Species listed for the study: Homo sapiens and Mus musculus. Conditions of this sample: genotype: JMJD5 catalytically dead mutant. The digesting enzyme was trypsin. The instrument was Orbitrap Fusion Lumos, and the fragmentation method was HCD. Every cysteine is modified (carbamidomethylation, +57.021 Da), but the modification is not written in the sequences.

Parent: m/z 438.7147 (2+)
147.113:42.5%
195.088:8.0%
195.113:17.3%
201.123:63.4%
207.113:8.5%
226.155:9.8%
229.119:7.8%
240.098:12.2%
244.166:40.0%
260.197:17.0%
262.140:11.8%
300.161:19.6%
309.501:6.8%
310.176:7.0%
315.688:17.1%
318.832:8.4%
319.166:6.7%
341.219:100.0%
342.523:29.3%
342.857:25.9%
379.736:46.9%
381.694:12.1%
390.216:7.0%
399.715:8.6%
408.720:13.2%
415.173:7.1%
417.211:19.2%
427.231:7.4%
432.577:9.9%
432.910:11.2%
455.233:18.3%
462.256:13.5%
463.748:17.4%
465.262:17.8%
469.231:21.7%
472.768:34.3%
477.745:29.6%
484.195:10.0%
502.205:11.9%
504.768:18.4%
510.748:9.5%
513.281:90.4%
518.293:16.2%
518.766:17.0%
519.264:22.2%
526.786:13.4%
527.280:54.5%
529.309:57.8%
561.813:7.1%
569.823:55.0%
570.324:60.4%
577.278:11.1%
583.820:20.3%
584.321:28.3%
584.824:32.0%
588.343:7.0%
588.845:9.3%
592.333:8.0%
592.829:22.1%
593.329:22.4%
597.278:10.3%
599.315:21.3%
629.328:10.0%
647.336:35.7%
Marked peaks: y2 (262.140) | y5(2+) (300.161) | y6(2+) (381.694) | b3 (415.173) | y4 (462.256) | b4-H2O (484.195) | b4 (502.205) | b5-H2O (597.278) | y5 (599.315)
Likeliest peptide: (+43.01)-AYHSLKD
Reliability: very low
Also possible: nothing close
Neutral mass: 875.415 Da